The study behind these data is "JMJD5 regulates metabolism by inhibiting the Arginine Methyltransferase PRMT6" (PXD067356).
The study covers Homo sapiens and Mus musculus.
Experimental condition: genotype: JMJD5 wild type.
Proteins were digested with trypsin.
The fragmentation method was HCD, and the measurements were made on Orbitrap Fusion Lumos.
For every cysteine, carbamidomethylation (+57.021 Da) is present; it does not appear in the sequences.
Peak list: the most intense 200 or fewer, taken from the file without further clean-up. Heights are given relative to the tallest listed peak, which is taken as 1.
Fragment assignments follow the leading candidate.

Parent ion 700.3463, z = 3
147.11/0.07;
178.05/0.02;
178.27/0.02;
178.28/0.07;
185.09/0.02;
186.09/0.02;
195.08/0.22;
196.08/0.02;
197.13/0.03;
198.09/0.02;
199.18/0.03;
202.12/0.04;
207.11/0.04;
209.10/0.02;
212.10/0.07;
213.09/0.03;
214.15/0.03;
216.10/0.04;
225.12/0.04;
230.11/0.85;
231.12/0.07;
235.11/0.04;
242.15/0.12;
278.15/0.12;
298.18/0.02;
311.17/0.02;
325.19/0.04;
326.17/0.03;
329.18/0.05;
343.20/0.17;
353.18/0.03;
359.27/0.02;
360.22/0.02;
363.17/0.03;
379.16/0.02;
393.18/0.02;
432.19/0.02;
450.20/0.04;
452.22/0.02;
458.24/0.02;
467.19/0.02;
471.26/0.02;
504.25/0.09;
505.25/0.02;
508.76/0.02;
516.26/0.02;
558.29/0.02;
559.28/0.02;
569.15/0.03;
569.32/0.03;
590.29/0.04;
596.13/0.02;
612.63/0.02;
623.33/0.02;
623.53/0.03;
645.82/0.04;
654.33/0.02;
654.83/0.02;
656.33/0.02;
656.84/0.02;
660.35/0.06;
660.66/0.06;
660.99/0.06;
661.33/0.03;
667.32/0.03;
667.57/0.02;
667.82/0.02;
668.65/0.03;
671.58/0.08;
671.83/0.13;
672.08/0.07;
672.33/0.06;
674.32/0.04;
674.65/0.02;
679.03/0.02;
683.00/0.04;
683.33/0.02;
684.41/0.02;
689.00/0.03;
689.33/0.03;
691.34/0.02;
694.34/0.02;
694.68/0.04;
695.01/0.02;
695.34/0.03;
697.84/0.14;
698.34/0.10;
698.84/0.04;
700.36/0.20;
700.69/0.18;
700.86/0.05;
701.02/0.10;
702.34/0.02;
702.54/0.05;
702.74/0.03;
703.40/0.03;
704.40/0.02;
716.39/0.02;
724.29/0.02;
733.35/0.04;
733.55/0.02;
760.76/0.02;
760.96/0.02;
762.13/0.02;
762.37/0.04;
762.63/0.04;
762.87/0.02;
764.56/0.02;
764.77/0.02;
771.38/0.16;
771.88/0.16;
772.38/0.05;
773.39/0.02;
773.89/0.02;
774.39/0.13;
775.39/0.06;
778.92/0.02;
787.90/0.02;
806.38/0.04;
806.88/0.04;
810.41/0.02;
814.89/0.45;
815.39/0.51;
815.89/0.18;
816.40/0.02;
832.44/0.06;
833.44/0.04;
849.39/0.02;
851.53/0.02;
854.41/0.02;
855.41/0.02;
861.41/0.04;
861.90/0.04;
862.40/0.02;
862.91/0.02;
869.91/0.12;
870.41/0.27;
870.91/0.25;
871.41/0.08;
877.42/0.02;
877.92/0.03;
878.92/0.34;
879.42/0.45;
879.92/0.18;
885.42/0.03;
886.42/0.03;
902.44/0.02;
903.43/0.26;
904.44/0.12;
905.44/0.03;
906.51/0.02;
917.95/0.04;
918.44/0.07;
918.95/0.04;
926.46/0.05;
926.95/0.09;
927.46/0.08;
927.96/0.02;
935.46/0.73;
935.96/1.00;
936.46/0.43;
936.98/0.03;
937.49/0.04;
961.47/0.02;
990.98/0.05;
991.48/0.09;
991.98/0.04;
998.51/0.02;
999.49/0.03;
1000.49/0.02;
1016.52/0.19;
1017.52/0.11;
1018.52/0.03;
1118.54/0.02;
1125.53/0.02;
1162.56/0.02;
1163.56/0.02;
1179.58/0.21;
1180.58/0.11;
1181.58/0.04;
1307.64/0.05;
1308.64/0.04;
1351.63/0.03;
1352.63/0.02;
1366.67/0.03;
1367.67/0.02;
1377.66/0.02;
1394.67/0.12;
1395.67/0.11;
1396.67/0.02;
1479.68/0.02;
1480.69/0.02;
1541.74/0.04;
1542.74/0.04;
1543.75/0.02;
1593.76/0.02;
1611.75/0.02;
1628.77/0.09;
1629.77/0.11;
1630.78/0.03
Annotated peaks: 147.11 = y1 +K, 278.15 = y2 +M, 504.25 = y4 +PE, 660.35 = y5 +R, 774.39 = y6 +N, 903.43 = y7 +E, 452.22 = y7++, 1016.52 = y8 +I, 508.76 = y8++, 1179.58 = y9 +Y, 590.29 = y9++, 1307.64 = y10 +Q, 654.33 = y10++, 1394.67 = y11 +S, 697.84 = y11++, 1541.74 = y12 +F, 771.38 = y12++, 1628.77 = y13 +S, 814.89 = y13++, 878.92 = y14++ +Q, 935.46 = y15++ +L, 999.49 = y16++ +Q, 230.11 = b2 +TQ, 343.20 = b3 +L, 471.26 = b4 +Q, 558.29 = b5 +S, 885.42 = y7-H2O, 998.51 = y8-H2O, 1162.56 = y9-NH3, 645.82 = y10-NH3++, 1377.66 = y11-NH3, 762.37 = y12-H2O++, 1611.75 = y13-NH3, 806.38 = y13-NH3++, 869.91 = y14-H2O++, 870.41 = y14-NH3++, 926.46 = y15-H2O++, 926.95 = y15-NH3++, 990.98 = y16-NH3++, 212.10 = b2-H2O, 213.09 = b2-NH3, 325.19 = b3-H2O, 326.17 = b3-NH3, 902.44 = b8-H2O, 202.12 = a2, 694.34 = parent-H2O+++, 694.68 = parent-NH3+++, 198.09 = internal-QS-H2O, 207.11 = internal-SF-CO, 214.15 = internal-QL-CO, 216.10 = internal-QS, 235.11 = internal-SF, 242.15 = internal-QL, 311.17 = internal-LQS-H2O, 329.18 = internal-LQS, 363.17 = internal-QSF, 379.16 = internal-SQY, 450.20 = internal-QSFS, 231.12 = b2 isotope, 505.25 = y4 isotope, 654.83 = y10++ isotope, 695.01 = parent-NH3+++ isotope, 695.34 = parent-NH3+++ 2nd isotope, 698.34 = y11++ isotope, 698.84 = y11++ 2nd isotope, 762.87 = y12-H2O++ isotope, 771.88 = y12++ isotope, 772.38 = y12++ 2nd isotope, 775.39 = y6 isotope, 806.88 = y13-NH3++ isotope, 815.39 = y13++ isotope, 815.89 = y13++ 2nd isotope, 870.91 = y14-NH3++ isotope, 871.41 = y14-NH3++ 2nd isotope, 879.42 = y14++ isotope, 879.92 = y14++ 2nd isotope, 886.42 = y7-H2O isotope, 904.44 = y7 isotope, 905.44 = y7 2nd isotope, 927.46 = y15-NH3++ isotope, 927.96 = y15-NH3++ 2nd isotope, 935.96 = y15++ isotope, 936.46 = y15++ 2nd isotope, 991.48 = y16-NH3++ isotope, 991.98 = y16-NH3++ 2nd isotope, 1017.52 = y8 isotope, 1018.52 = y8 2nd isotope, 1163.56 = y9-NH3 isotope, 1180.58 = y9 isotope, 1181.58 = y9 2nd isotope, 1308.64 = y10 isotope, 1395.67 = y11 isotope, 1396.67 = y11 2nd isotope, 1542.74 = y12 isotope, 1543.75 = y12 2nd isotope, 1629.77 = y13 isotope, 1630.78 = y13 2nd isotope
Proposed sequence: TQLQSFSQYIENRPEMK
Chance of being right: 99%
Mods: none
Matched intensity: 75%
Bond coverage: 15 of 16
Source protein: EH domain-binding protein 1 (EHBP1, Q8NDI1)
Position in protein: 1015-1031
Measured neutral mass: 2098.017 Da
Order not shown by the fragments: P14-E15